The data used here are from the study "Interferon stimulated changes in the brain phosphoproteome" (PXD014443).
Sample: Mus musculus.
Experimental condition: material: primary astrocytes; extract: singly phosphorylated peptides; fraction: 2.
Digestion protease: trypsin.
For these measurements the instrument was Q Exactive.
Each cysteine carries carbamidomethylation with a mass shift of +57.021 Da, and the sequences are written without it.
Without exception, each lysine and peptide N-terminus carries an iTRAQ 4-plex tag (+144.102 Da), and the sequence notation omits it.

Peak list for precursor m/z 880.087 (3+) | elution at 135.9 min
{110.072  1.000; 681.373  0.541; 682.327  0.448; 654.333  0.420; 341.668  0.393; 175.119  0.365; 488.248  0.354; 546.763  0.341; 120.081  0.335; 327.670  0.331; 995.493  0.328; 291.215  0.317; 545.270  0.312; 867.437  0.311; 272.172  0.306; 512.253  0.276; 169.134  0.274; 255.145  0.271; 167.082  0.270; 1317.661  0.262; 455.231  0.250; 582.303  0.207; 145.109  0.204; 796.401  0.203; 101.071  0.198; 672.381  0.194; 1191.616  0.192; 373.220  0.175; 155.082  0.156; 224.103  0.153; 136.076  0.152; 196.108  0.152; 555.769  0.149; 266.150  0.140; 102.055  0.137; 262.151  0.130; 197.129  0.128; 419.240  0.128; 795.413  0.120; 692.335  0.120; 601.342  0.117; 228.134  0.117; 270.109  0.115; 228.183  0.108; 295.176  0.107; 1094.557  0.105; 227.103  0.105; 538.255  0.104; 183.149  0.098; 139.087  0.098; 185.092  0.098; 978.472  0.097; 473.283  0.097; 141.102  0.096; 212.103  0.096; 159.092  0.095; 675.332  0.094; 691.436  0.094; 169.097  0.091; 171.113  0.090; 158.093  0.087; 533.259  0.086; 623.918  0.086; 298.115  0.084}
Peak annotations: {"110.072": "imm. H", "681.373": "y(5)", "682.327": "b(5)", "654.333": "a(5)", "341.668": "b(5) 2+", "175.119": "y(1)", "488.248": "b(3)", "546.763": "b(9)-H2O 2+", "120.081": "imm. F", "995.493": "y(8)", "545.270": "b(4)", "867.437": "y(7)", "272.172": "y(2)", "512.253": "b(8) 2+", "169.134": "internal PV-CO", "255.145": "y(2)-NH3", "1317.661": "y(12)-H3PO4", "455.231": "b(7) 2+", "582.303": "y(4)", "145.109": "cleaved tag", "796.401": "y(6)", "101.071": "imm. Q", "1191.616": "y(10)", "373.220": "b(2)", "136.076": "imm. Y", "555.769": "b(9) 2+", "197.129": "internal PV", "419.240": "y(3)", "795.413": "b(6)", "228.134": "internal LN", "1094.557": "y(9)", "978.472": "y(8)-NH3", "675.332": "b(12)-H3PO4 2+", "171.113": "internal LG", "158.093": "y(1)-NH3"}
Plausible peptides:
1) LDDGHLNNSLGS(ph)PVQADVYFPR | strong
Modifications: phosphorylation on S12 | Backbone bonds with an ion: 18 of 21 | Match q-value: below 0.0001 | Observed mass: 2637.239 Da | Order not shown by the fragments: L1-D2, L10-S12